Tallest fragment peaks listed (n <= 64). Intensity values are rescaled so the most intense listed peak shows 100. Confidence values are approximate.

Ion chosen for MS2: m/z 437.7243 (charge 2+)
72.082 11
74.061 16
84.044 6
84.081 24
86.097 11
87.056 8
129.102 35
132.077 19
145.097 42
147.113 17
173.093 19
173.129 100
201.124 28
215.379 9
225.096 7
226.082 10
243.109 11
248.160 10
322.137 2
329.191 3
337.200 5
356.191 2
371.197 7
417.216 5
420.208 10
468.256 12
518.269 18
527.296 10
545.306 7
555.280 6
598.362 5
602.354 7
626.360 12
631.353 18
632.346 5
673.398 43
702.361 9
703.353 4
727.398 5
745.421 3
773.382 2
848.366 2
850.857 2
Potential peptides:
  TAFSPHSK (confidence 99%)
Mods: none
Elemental formula: C39H59N11O12
Monoisotopic mass: 873.4345 Da
Matched intensity: 32%
Backbone bonds with an ion: 6 of 7
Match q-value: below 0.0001
Species: Mus musculus
Precursor neutral mass: 873.434 Da
Stretches of unproven order: H6-S7
Peaks accounted for:
72.082 11 ?
74.061 16 a1
84.044 6 ?
84.081 24 K-NH3 immonium
86.097 11 ?
87.056 8 ?
129.102 35 y1-H2O
132.077 19 ?
145.097 42 a2
147.113 17 y1
173.093 19 b2
173.129 100 ?
201.124 28 ?
215.379 9 ?
225.096 7 ?
226.082 10 ?
243.109 11 ?
248.160 10 ?
322.137 2 ?
329.191 3 ?
337.200 5 ?
356.191 2 ?
371.197 7 y3
417.216 5 ?
420.208 10 ?
468.256 12 y4
518.269 18 ?
527.296 10 ?
545.306 7 ?
555.280 6 y5
598.362 5 ?
602.354 7 ?
626.360 12 ?
631.353 18 ?
632.346 5 ?
673.398 43 ?
702.361 9 y6
703.353 4 ?
727.398 5 ?
745.421 3 ?
773.382 2 y7
848.366 2 ?
850.857 2 ?

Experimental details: The biological material was derived from Mus musculus. Conditions of this sample: material: nuclear extract; extract: GFP-trap immunoprecipitate. Digested with trypsin. Tandem mass spectra were obtained on Q Exactive HF-X by means of HCD fragmentation.